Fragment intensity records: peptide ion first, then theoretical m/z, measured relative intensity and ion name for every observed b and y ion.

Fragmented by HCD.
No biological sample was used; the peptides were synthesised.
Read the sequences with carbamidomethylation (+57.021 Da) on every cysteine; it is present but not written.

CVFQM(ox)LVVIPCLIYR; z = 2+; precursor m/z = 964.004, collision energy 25
175.119 5.0 = y1+
260.106 12.0 = b2+
338.182 6.0 = y2+
407.175 3.0 = b3+
451.266 2.0 = y3+
535.233 8.0 = b4+
682.269 11.0 = b5+
760.920 3.0 = y12++
795.353 14.0 = b6+
821.434 100.0 = y6+
834.454 3.0 = y13++
894.421 22.0 = b7+
934.518 47.0 = y7+
993.490 23.0 = b8+
1033.586 64.0 = y8+
1106.574 15.0 = b9+
1132.655 40.0 = y9+
1245.739 20.0 = y10+
1392.774 16.0 = y11+
1520.833 7.0 = y12+
1667.901 3.0 = y13+

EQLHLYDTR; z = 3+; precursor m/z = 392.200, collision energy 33
175.119 9.0 = y1+
276.167 100.0 = y2+
391.194 20.0 = y3+
402.704 15.0 = y6++
459.246 2.0 = y7++
554.257 22.0 = y4+
667.341 27.0 = y5+
804.400 3.0 = y6+

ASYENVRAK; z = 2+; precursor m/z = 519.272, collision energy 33
147.113 11.0 = y1+
159.076 19.0 = b2+
218.150 6.0 = y2+
294.185 3.0 = y5++
322.140 2.0 = b3+
358.706 6.0 = y6++
374.251 20.0 = y3+
440.238 55.0 = y7++
473.319 19.0 = y4+
483.754 38.0 = y8++
587.362 82.0 = y5+
716.405 100.0 = y6+
820.395 6.0 = b7+
879.468 59.0 = y7+
966.500 16.0 = y8+

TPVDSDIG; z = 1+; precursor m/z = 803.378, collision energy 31
189.123 3.0 = y2+
199.108 40.0 = b2+
298.176 34.0 = b3+
413.203 47.0 = b4+
500.235 13.0 = b5+
615.262 100.0 = b6+
702.330 15.0 = y7+
728.346 20.0 = b7+

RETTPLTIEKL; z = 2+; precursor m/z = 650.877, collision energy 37
132.102 3.0 = y1+
260.197 56.0 = y2+
286.151 4.0 = b2+
293.153 9.0 = b5++
389.239 14.0 = y3+
400.219 20.0 = b7++
488.246 32.0 = b4+
502.324 4.0 = y4+
698.383 46.0 = b6+
799.431 86.0 = b7+
912.515 43.0 = b8+
1041.557 100.0 = b9+

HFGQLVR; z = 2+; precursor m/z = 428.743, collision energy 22
175.119 11.0 = y1+
285.135 57.0 = b2+
360.214 2.0 = y6++
387.271 2.0 = y3+
470.215 3.0 = b4+
515.330 4.0 = y4+
572.352 100.0 = y5+
583.299 5.0 = b5+
682.367 8.0 = b6+
719.420 93.0 = y6+

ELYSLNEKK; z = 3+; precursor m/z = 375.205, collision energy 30
147.113 38.1 = y1+
275.208 47.6 = y2+
316.192 23.8 = y5++
359.708 71.4 = y6++
404.250 14.3 = y3+
441.240 28.6 = y7++
518.293 100.0 = y4+
631.377 57.1 = y5+
718.409 90.5 = y6+

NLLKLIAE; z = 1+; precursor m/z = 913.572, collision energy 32
219.098 1.0 = y2+
228.134 55.0 = b2+
332.182 2.0 = y3+
341.218 76.0 = b3+
445.266 1.0 = y4+
469.313 18.0 = b4+
573.361 21.0 = y5+
582.397 100.0 = b5+
686.445 6.0 = y6+
695.481 43.0 = b6+
766.519 12.0 = b7+

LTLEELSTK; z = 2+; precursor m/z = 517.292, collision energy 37
147.113 24.0 = y1+
215.139 100.0 = b2+
248.160 39.0 = y2+
335.193 97.0 = y3+
410.227 1.0 = y7++
448.277 57.0 = y4+
457.266 6.0 = b4+
577.319 65.0 = y5+
586.308 4.0 = b5+
706.362 95.0 = y6+
819.446 100.0 = y7+
920.494 52.0 = y8+

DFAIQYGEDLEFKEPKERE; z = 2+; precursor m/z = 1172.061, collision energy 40
263.103 100.0 = b2+
304.162 11.0 = y2+
334.140 83.0 = b3+
433.204 3.0 = y3+
447.224 8.0 = b4+
561.299 2.0 = y4+
658.352 55.0 = y5+
787.394 10.0 = y6+
915.489 8.0 = y7+
1062.558 17.0 = y8+
1191.600 5.0 = y9+
1304.684 8.0 = y10+
1419.711 3.0 = y11+
1605.776 2.0 = y13+

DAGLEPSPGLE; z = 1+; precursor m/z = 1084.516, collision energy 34
148.060 2.0 = y1+
187.071 2.0 = b2+
244.093 16.0 = b3+
261.145 7.0 = y2+
318.166 3.0 = y3+
357.177 7.0 = b4+
415.219 100.0 = y4+
486.219 6.0 = b5+
502.251 9.0 = y5+
583.272 2.0 = b6+
599.304 30.0 = y6+
670.304 4.0 = b7+
728.346 2.0 = y7+

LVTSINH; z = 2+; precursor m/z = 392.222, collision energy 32
156.077 100.0 = y1+
213.160 25.0 = b2+
270.120 71.0 = y2+
314.207 1.0 = b3+
383.204 16.0 = y3+
470.236 20.0 = y4+
571.283 47.0 = y5+
670.352 6.0 = y6+

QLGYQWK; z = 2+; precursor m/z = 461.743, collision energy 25
147.113 25.0 = y1+
242.150 9.0 = b2+
312.661 5.0 = y4++
333.192 32.0 = y2+
341.171 13.0 = y5++
397.713 3.0 = y6++
624.314 11.0 = y4+
681.336 100.0 = y5+
776.373 2.0 = b6+
794.420 8.0 = y6+

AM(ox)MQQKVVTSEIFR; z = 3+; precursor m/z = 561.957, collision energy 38
175.119 42.0 = y1+
219.080 32.0 = b2+
322.187 13.0 = y2+
326.177 2.0 = y5++
350.120 9.0 = b3+
376.701 2.0 = y6++
417.204 4.0 = b7++
435.271 30.0 = y3+
478.179 7.0 = b4+
539.816 2.0 = y9++
564.314 20.0 = y4+
606.237 14.0 = b5+
651.346 52.0 = y5+
733.395 5.0 = y12++
752.394 100.0 = y6+
833.401 14.0 = b7+
851.462 61.0 = y7+
932.469 4.0 = b8+
950.531 28.0 = y8+
1078.625 11.0 = y9+
1206.684 5.0 = y10+